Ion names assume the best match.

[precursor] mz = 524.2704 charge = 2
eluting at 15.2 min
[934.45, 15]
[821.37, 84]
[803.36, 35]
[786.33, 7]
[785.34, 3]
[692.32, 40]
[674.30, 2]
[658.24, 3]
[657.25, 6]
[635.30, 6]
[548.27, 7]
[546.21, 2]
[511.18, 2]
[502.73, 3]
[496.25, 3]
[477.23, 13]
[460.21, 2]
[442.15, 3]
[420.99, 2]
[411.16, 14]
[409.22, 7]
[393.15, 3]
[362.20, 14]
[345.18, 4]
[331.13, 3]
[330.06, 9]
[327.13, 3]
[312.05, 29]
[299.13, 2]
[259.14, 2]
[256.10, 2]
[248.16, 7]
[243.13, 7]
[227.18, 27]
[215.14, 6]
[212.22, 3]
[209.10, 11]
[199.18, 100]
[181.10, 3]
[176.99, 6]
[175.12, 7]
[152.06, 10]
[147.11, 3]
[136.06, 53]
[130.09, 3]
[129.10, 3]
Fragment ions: 147.11 = y1 +K, 248.16 = y2 +T, 362.20 = y3 +N, 477.23 = y4 +D, 548.27 = y5 +A, 635.30 = y6 +S, 692.32 = y7 +G, 821.37 = y8 +E, 934.45 = y9 +I, 227.18 = b2 +II, 129.10 = y1-H2O, 130.09 = y1-NH3, 345.18 = y3-NH3, 460.21 = y4-NH3, 803.36 = y8-H2O, 199.18 = a2, 215.14 = int. IE-CO, 243.13 = int. IE, 331.13 = int. DNT
Potential peptides:
  IIEGSADNTK	confident, 99%
Modified residues: none
Elemental formula: C43H74N12O18
Calculated mass: 1046.5244 Da
Bond coverage: 9 of 9
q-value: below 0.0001
Protein: Bifunctional enzyme IspD/IspF (ispDF, Q57D18)
Protein positions: 196-205
Observed mass: 1046.526 Da
Stretches of unproven order: none

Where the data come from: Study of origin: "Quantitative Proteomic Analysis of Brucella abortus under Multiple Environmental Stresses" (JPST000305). The specimen is from Brucella abortus. Recorded for this sample: strain: 104-M; material: cells. Proteins were subjected to digestion with trypsin. Acquisition instrument: Q Exactive.